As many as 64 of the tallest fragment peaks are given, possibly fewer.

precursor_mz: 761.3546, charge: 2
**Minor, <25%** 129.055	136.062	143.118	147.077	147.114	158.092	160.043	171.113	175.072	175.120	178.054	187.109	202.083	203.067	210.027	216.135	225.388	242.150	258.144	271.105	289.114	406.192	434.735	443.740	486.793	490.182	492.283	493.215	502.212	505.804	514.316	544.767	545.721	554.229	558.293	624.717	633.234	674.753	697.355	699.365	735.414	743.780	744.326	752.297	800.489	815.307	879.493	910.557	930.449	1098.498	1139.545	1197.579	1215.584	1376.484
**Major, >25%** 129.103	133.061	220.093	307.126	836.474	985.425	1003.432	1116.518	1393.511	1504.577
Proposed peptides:
* VADSKGGEDGSLVSSN (prob. 90%)
Mods: none; Chemical formula: C60H100N18O28; Monoisotopic mass: 1520.6954 Da; Share of listed intensity explained: 43%; Protein match: Non-histone protein 10 (NHP10, Q03435); Taxon: Saccharomyces cerevisiae; Precursor neutral mass: 1520.695 Da
Fragment assignments:
* 133.06 = y1
* 143.12 = a2
* 147.08 = int SS-CO
* 171.11 = b2
* 175.07 = int SS
* 187.11 = int VS
* 202.08 = y2-H2O
* 203.07 = y2-NH3
* 216.14 = int SK
* 220.09 = y2
* 258.14 = a3
* 289.11 = y3-H2O
* 307.13 = y3
* 406.19 = y4
* 493.22 = b11-H2O^2
* 558.29 = b6
* 985.43 = b11-H2O
* 1003.43 = b11
* 1098.50 = b12-H2O
* 1116.52 = b12
* 1197.58 = b13-H2O
* 1215.58 = b13

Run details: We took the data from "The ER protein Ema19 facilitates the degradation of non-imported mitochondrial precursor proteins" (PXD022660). Organisms in this study: Chlamydomonas reinhardtii and Saccharomyces cerevisiae. Yeast grown in full glucose medium, glass-bead lysis, GFP-Trap pull-down, on-bead trypsin digest, C18 stage tips; 30 cm C18 column, 90 min gradient, Q Exactive HF, data-dependent top15 HCD. Sample conditions: material: cell lysate; medium: full medium with 2% glucose; extract: GFP-Trap co-immunoprecipitation, on-bead tryptic digest. The proteins had been digested by trypsin. The instrument in this experiment was Q Exactive HF. Multiply charged fragments may be listed at their singly charged m/z, since the data were charge-deconvoluted.